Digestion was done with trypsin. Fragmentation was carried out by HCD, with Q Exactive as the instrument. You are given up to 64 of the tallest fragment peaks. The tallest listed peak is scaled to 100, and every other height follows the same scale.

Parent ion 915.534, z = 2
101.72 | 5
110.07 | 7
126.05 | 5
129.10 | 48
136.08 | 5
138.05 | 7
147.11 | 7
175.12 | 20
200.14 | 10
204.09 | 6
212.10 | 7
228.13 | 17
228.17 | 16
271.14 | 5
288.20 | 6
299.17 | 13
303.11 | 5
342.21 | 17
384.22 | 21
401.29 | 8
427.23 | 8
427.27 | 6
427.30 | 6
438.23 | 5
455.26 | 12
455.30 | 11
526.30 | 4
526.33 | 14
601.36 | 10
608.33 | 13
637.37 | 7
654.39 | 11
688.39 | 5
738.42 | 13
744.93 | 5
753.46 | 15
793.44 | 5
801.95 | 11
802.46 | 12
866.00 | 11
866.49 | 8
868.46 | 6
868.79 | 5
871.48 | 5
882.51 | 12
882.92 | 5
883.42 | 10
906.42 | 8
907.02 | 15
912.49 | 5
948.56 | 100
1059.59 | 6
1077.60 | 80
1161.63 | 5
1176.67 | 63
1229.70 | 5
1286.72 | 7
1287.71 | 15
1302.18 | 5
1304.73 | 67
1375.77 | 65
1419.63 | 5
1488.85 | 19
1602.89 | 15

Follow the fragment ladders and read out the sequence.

Neutral mass 1829.053 Da (precursor m/z 915.534, 2+).

The y series is read from the C-terminus and starts from water plus a proton (19.018):
y1 175.12: +156.10 = R
y2 288.20: +113.08 = L/I
y3 401.29: +113.09 = L/I
y5 601.36: +200.07 = tentatively A + E, order unknown
y6 738.42: +137.06 = H
y8 948.56: +210.14 = tentatively L/I + P, order unknown
y9 1077.60: +129.04 = E
y10 1176.67: +99.07 = V
y11 1304.73: +128.06 = Q
y12 1375.77: +71.04 = A
y13 1488.85: +113.08 = L/I
y14 1602.89: +114.04 = N
Taking the last y ion from MH+ leaves 227.17 = tentatively K + V, order unknown

b-ion ladder, read starting at the N-terminus, from a single proton (1.007):
b2 228.17: +227.16 = tentatively K + V, order unknown
b3 342.21: +114.04 = N
b4 455.30: +113.09 = L/I
b5 526.33: +71.03 = A
b6 654.39: +128.06 = Q
b7 753.46: +99.07 = V
b8 882.51: +129.05 = E
b? 1229.70: +347.19 = an unread stretch

That gives [gap 227.16]NLAQVE[gap 210.14]H[gap 200.07]LLR; these steps do not settle the rest. L = Leu or Ile.

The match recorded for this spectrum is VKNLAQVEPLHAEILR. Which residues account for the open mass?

227.16: VK, 227.163 by calculation
210.14: PL, 210.137 by calculation
200.07: AE, 200.080 by calculation
The whole peptide comes to 1829.052 Da, against 1829.053 measured.

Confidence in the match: near certain, 99%
Fragment annotation: 110.07 -> imm. H, 175.12 -> y1, 200.14 -> int. NL-CO, 228.13 -> int. NL, 228.17 -> b2, 288.20 -> y2, 299.17 -> int. NLA, 342.21 -> b3, 401.29 -> y3, 427.23 -> int. NLAQ, 427.27 -> int. KNLA, 427.30 -> a4, 455.30 -> b4, 526.33 -> b5, 601.36 -> y5, 637.37 -> b6-NH3, 654.39 -> b6, 688.39 -> y12 2+, 738.42 -> y6, 744.93 -> y13 2+, 753.46 -> b7, 793.44 -> y14-NH3 2+, 801.95 -> y14 2+, 802.46 -> y14 2+ isotope, 866.00 -> y15 2+, 882.51 -> b8, 907.02 -> prec-NH3 2+, 948.56 -> y8, 1059.59 -> y9-H2O, 1077.60 -> y9, 1176.67 -> y10, 1229.70 -> b11, 1286.72 -> y11-H2O, 1287.71 -> y11-NH3, 1304.73 -> y11, 1375.77 -> y12, 1488.85 -> y13, 1602.89 -> y14